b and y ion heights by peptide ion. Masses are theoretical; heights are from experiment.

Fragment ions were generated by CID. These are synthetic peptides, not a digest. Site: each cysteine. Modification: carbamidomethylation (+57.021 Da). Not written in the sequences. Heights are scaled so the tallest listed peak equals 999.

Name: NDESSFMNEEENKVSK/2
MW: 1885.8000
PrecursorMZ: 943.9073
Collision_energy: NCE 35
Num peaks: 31
333.213 12 y3
359.120 47 b3
461.308 47 y4
533.184 35 b5
538.765 24 y9²⁺
575.351 35 y5
604.285 35 y10²⁺
677.819 35 y11²⁺
680.252 24 b6
704.394 47 y6
721.335 35 y12²⁺
764.851 223 y13²⁺
777.804 35 b13²⁺
811.293 59 b7
827.339 59 b14²⁺
829.372 235 y14²⁺
833.436 82 y7
870.854 153 b15²⁺
886.886 94 y15²⁺
925.336 999 b8
962.479 35 y8
1054.378 24 b9
1076.522 106 y9
1207.562 176 y10
1312.463 24 b11
1354.631 82 y11
1441.663 59 y12
1528.695 35 y13
1554.601 24 b13
1653.670 35 b14
1740.702 24 b15

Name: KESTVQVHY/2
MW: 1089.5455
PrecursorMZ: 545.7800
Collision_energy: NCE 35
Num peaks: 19
182.081 20 y1
223.616 10 b4²⁺
258.145 50 b2
273.637 40 y4²⁺
319.140 340 y2
337.179 10 b6²⁺
345.177 30 b3
417.211 20 y7²⁺
418.208 100 y3
446.225 270 b4
455.243 999 b8²⁺
481.733 10 y8²⁺
645.336 70 y5
673.352 70 b6
746.383 60 y6
772.420 480 b7
833.415 390 y7
909.479 50 b8
962.458 450 y8

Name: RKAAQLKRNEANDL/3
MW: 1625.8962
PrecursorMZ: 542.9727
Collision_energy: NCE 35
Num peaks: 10
247.129 154 y2
398.761 154 b7²⁺
476.812 154 b8²⁺
533.833 768 b9²⁺
598.355 154 b10²⁺
633.873 615 b11²⁺
668.420 154 b6
690.895 999 b12²⁺
748.408 922 b13²⁺
831.396 77 y7

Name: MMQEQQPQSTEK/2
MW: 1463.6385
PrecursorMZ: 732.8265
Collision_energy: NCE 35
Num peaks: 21
263.088 20 b2
276.155 20 y2
377.203 80 y3
391.147 80 b3
464.235 170 y4
520.189 110 b4
537.757 30 y9²⁺
601.786 350 y10²⁺
648.248 200 b5
667.306 70 y11²⁺
689.346 999 y6
776.307 390 b6
817.405 270 y7
873.359 20 b7
945.464 180 y8
1001.418 80 b8
1074.506 200 y9
1088.450 70 b9
1189.498 40 b10
1202.565 70 y10
1318.540 50 b11

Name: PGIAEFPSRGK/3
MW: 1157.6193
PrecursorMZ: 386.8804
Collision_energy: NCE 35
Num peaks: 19
147.113 200 y1
155.081 310 b2
204.134 20 y2
224.137 40 y4²⁺
268.166 100 b3
272.664 799 y5²⁺
339.203 110 b4
346.198 769 y6²⁺
360.235 70 y3
410.719 40 y7²⁺
446.238 220 y8²⁺
447.267 549 y4
468.245 689 b5
502.780 260 y9²⁺
506.764 60 b10²⁺
531.291 999 y10²⁺
544.320 889 y5
615.314 120 b6
691.389 60 y6